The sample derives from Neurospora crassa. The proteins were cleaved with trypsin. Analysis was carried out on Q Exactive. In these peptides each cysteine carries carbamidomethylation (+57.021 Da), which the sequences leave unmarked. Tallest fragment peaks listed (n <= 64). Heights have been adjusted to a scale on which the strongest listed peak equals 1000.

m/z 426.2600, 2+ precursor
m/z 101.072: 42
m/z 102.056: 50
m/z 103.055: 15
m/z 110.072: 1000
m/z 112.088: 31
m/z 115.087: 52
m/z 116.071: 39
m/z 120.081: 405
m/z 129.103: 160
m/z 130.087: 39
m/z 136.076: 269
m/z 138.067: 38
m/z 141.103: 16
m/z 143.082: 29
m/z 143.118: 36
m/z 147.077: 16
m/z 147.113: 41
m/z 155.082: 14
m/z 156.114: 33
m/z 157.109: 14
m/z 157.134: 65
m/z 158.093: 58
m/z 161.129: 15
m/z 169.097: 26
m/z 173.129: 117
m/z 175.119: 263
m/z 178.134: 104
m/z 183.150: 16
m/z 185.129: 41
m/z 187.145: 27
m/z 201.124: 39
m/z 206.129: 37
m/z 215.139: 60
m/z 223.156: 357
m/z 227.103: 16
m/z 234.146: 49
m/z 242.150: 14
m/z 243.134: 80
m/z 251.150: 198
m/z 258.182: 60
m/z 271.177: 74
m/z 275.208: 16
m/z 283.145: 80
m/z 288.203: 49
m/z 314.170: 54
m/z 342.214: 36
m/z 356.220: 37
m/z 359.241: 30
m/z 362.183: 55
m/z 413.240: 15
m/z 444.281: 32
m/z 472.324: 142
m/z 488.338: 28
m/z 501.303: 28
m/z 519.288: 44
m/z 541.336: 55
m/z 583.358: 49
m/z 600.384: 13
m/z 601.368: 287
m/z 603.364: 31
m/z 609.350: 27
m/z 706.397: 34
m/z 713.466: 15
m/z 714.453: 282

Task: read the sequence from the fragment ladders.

Neutral mass 850.505 Da (precursor m/z 426.2600, 2+).

y fragments, read from the C-terminus, starting with one water and one proton (19.018):
y1 175.119: +156.101 = R
y2 288.203: +113.084 = L/I
y4 472.324: +184.121 = a gap consistent with A + L/I
y5 601.368: +129.044 = E
y6 714.453: +113.085 = L/I
Interval from the last y ion to the full peptide (MH+): 137.06 = H

Sequence with mass gaps: HLE<184.121>LR. Each L may be isoleucine.

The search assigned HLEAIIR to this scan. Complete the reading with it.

184.121: AI, 184.121 by calculation
Calculated mass 850.502 Da; observed 850.505 Da.

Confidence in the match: 0.90
Close rivals: HIEALIR [0.05]
Matched peaks for the leading candidate: 110.07 -> Imm-H | 223.16 -> a2+ | 601.37 -> y5+ | 714.45 -> y6+ | 175.12 -> y1+ | 251.15 -> b2+ | 472.32 -> y4+ | 243.13 -> internal LE | 271.18 -> y2-NH3+ | 157.13 -> internal AI-CO | 215.14 -> internal LE-CO | 158.09 -> y1-NH3+ | 362.18 -> b3-H2O+ | 314.17 -> internal LEA | 102.06 -> Imm-E | 288.20 -> y2+ | 583.36 -> y5-H2O+ | 185.13 -> internal AI | 112.09 -> Imm-R-NH3 | 157.11 -> y1-H2O+